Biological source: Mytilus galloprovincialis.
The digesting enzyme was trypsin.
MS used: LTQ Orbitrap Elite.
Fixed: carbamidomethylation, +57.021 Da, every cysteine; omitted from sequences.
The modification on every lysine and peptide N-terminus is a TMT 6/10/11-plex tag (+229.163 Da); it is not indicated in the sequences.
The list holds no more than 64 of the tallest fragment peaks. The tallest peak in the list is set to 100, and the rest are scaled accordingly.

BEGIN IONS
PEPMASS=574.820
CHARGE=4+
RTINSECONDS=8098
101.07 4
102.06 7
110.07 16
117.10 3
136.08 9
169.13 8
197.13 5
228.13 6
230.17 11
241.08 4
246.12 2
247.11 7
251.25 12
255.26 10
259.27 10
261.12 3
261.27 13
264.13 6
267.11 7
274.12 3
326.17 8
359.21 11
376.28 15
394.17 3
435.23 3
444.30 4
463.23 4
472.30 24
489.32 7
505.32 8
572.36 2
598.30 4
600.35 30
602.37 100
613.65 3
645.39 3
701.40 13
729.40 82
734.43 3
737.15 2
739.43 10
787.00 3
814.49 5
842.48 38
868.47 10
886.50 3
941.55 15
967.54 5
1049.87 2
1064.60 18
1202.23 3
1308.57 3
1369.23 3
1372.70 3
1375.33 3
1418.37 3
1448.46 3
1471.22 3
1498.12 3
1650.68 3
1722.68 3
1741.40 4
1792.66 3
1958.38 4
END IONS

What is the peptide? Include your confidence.
ELQELVQYPVEHPEK
Match probability: 99%

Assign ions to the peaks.
101.07 (imm Q) | 102.06 (imm E) | 110.07 (imm H) | 136.08 (imm Y) | 169.13 (int(PV-CO)) | 197.13 (int(PV)) | 228.13 (int(VQ)) | 230.17 (tag ion) | 261.12 (int(YP)) | 267.11 (int(EH)) | 326.17 (int(PVE)) | 359.21 (b1) | 376.28 (y1) | 444.30 (a2) | 463.23 (int(PVEH)) | 472.30 (b2) | 505.32 (y2) | 572.36 (a3) | 600.35 (b3) | 602.37 (y3) | 701.40 (a4) | 729.40 (b4) | 739.43 (y4) | 814.49 (a5) | 842.48 (b5) | 868.47 (y5) | 941.55 (b6) | 967.54 (y6) | 1064.60 (y7)

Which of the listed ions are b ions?
b1, b2, b3, b4, b5 and b6.

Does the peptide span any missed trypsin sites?
No site was missed.